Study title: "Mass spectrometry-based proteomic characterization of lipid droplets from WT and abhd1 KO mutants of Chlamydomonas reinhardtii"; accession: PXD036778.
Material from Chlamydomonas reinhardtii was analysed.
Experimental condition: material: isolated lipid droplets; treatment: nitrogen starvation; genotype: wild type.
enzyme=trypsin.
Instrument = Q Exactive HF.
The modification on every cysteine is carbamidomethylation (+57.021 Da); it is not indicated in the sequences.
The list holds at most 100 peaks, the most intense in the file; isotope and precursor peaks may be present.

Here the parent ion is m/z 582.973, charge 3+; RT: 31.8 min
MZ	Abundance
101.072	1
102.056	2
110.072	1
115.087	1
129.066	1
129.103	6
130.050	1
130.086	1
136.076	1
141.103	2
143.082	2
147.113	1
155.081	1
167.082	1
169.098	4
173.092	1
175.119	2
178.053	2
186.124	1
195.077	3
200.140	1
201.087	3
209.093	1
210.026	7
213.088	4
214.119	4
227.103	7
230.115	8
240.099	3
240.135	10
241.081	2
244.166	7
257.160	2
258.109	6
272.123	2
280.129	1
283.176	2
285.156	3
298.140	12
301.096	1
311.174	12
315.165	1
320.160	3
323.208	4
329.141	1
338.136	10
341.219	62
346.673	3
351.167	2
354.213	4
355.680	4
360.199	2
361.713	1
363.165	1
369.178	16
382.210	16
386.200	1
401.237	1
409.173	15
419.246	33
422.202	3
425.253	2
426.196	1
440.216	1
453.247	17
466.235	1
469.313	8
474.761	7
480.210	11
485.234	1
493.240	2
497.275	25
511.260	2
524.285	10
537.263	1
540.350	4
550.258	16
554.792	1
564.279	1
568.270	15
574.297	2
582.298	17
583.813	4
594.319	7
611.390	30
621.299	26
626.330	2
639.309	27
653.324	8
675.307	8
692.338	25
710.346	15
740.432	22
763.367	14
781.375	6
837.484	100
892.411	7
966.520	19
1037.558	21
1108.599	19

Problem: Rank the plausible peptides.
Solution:
1) QEPAAAAAAEPEAAKPPK (very high, 99%)

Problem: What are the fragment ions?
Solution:
837.48	y8
341.22	y3
419.25	y8^2
611.39	y6
639.31	b7
621.30	b7-H2O
497.28	y16^3
692.34	b8-H2O
740.43	y7
1037.56	y10
966.52	y9
1108.60	y11
453.25	int PAAAAA
369.18	int EPAA
382.21	int PAAAA
550.26	b6-H2O
710.35	b8
409.17	b4-NH3
568.27	b6
763.37	b9-H2O
298.14	int EPA
311.17	int PAAA
480.21	b5-NH3
338.14	b3-NH3
240.14	int PAA
230.12	a2
469.31	y4
244.17	y2
892.41	b10-H2O
227.10	int EP
474.76	y9-H2O^2
781.38	b9
258.11	b2
129.10	y1-H2O
540.35	y5
169.10	int PA
214.12	int AAA
323.21	y3-H2O
240.10	b2-H2O
285.16	int AAAA
201.09	int AE
241.08	b2-NH3
102.06	imm. E
143.08	int AA
272.12	int AAE
141.10	int PA-CO
147.11	y1
200.14	int AK
426.20	b4
115.09	int AA-CO
173.09	int AE-CO
130.09	y1-NH3
209.09	int EP-H2O
361.71	y7-H2O^2
280.13	int EPA-H2O
101.07	a1